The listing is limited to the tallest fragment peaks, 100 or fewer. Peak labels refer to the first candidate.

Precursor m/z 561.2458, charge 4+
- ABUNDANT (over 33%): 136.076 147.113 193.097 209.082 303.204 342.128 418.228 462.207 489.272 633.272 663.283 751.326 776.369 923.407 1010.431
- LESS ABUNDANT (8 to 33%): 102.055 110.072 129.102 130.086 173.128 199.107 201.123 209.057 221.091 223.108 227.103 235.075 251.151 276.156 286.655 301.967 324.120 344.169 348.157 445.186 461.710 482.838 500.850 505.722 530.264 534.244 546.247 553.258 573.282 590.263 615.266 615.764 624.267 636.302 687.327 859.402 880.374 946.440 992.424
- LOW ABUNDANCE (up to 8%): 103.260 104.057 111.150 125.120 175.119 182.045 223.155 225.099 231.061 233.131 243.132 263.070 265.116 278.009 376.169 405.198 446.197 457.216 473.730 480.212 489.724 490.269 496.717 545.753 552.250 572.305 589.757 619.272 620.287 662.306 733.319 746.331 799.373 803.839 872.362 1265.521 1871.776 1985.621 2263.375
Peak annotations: 147.113 is y1 +K, 303.204 is y3 +GV, 418.228 is y4 +N(deam), 489.272 is y5 +A, 636.302 is y6 +M(ox), 751.326 is y7 +D, 376.169 is y7(2+), 880.374 is y8 +E, 221.091 is b2 +GY, 445.186 is b4 +SH, 573.282 is b5 +K, 799.373 is b7 +PE, 546.247 is b9(2+) +EY, 589.757 is b10(2+) +S, 1265.521 is b11 +S, 633.272 is b11(2+), 746.331 is b13(2+) +PE, 803.839 is b14(2+) +D, 129.102 is y1-H2O, 130.086 is y1-NH3, 572.305 is y6-CH4SO, 619.272 is y6-NH3, 687.327 is y7-CH4SO, 733.319 is y7-H2O, 344.169 is y7-CH4SO(2+), 480.212 is y9-H2O(2+), 624.267 is b11-H2O(2+), 193.097 is a2, 324.120 is internal-PED-H2O, 342.128 is internal-PED, 102.055 is E immonium, 110.072 is H immonium, 136.076 is Y immonium
Sequence: GYSHKPEEYSSPEDM(ox)AN(deam)GVK
P(correct): 0.99
Elemental formula: C95H140N24O37S; Error: +0.4 ppm; Bond coverage: 14 of 19; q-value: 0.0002; Residues the ladder does not order: G1-Y2, S3-H4, P6-E7, E8-Y9, G18-V19

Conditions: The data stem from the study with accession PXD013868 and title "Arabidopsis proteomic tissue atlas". The sample originates from Arabidopsis thaliana. Peptides were produced with trypsin as the protease. Recorded with HCD fragmentation (instrument: Q Exactive HF).